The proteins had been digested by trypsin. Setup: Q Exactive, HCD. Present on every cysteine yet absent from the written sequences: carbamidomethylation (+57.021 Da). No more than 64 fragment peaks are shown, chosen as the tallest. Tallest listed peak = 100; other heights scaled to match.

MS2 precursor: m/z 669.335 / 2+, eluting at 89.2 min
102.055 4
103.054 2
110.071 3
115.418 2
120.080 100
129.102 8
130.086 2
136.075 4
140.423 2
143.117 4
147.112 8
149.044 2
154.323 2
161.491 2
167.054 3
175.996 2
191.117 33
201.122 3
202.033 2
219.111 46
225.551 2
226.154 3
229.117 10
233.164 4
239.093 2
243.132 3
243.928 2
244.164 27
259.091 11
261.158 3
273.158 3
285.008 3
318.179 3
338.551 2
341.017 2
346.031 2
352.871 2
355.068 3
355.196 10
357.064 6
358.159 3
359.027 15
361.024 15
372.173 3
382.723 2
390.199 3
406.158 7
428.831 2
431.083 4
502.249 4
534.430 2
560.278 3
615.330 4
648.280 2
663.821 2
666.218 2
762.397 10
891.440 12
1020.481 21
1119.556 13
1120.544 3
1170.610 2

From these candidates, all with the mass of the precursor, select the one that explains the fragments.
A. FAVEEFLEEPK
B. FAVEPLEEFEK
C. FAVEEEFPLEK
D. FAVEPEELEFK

Which one? A, FAVEEFLEEPK. For the b and y ions, the match counts are 11 for A, 7 for B, 8 for C and 7 for D.

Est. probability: 0.99
Identified fragments:
102.055 → imm. E
120.080 → imm. F
129.102 → y1-H2O
130.086 → y1-NH3
147.112 → y1
191.117 → a2
201.122 → int VE-CO
219.111 → b2
226.154 → y2-H2O
229.117 → int VE
233.164 → int FL-CO
243.132 → int LE
244.164 → y2
259.091 → int EE
261.158 → int FL
318.179 → b3
355.196 → y3-H2O
358.159 → int VEE
372.173 → int LEE
390.199 → int EFL
406.158 → int EEF
502.249 → y4
560.278 → y9(2+)
615.330 → y5
762.397 → y6
891.440 → y7
1020.481 → y8
1119.556 → y9